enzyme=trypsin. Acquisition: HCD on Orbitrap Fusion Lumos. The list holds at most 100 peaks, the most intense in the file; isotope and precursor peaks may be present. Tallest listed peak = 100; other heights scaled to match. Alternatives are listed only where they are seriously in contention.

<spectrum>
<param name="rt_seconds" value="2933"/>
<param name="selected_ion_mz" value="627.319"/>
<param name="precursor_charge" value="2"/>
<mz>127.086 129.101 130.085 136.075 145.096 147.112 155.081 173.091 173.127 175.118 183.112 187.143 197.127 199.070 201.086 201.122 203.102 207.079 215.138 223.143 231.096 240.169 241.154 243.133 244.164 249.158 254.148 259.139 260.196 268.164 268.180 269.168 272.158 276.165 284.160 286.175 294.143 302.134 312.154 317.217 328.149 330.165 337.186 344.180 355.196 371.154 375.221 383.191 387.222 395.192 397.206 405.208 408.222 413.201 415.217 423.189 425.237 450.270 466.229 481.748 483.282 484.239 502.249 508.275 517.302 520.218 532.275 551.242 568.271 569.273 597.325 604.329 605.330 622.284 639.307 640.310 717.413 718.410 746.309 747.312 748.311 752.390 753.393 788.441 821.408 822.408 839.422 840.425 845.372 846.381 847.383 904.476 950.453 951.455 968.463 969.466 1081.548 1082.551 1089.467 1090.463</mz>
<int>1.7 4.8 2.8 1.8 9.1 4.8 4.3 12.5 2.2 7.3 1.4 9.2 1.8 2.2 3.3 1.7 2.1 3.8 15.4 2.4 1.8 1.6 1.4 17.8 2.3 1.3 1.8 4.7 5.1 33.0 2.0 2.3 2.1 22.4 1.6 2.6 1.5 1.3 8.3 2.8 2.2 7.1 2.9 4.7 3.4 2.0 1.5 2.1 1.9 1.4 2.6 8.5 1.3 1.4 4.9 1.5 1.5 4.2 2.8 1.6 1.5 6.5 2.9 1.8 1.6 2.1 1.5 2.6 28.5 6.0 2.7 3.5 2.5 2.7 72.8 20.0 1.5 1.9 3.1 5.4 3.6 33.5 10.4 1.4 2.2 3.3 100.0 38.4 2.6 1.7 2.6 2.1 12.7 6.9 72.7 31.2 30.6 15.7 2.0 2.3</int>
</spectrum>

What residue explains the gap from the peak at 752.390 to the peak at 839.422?
It works out to 87.032, which fits serine (S) (residue mass 87.032).

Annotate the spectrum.
136.075: immonium Y, 145.096: a2, 155.081: b2-H2O, 173.091: b2, 173.127: internal SI-CO, 175.118: y1, 183.112: internal SI-H2O, 187.143: internal TL-CO, 197.127: internal TL-H2O, 201.122: internal SI, 203.102: internal Q[Deamidated]T-CO, 215.138: internal TL, 231.096: internal Q[Deamidated]T, 243.133: internal LE, 254.148: internal SIA-H2O, 259.139: y2-NH3, 268.164: b3-H2O, 269.168: b3-H2O+i, 272.158: internal SIA, 276.165: y2, 286.175: b3, 312.154: internal LES-H2O, 330.165: internal LES, 344.180: internal TLE, 387.222: a4, 397.206: b4-H2O, 405.208: y3, 415.217: b4, 484.239: b5-H2O, 502.249: b5, 532.275: y9-H2O(2+), 551.242: y4-NH3, 568.271: y4, 569.273: y4+i, 597.325: b6-H2O, 622.284: y5-NH3, 639.307: y5, 640.310: y5+i, 752.390: y6, 753.393: y6+i, 821.408: y7-H2O, 839.422: y7, 840.425: y7+i, 950.453: y8-H2O, 951.455: y8-H2O+i, 968.463: y8, 969.466: y8+i, 1081.548: y9, 1082.551: y9+i

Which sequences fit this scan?
ATLESIAYQ[Deamidated]TR (very strong)

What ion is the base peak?
The signal at m/z 839.422 corresponds to y7, namely the last 7 residues (SIAYQTR), charge 1+.

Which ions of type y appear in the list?
y1, y2, y3, y4, y5, y6, y7, y8 and y9.

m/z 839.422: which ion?
The ion observed at m/z 839.422 is y7. It represents the last 7 residues (SIAYQTR), charge 1+.

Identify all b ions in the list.
b2, b3, b4 and b5.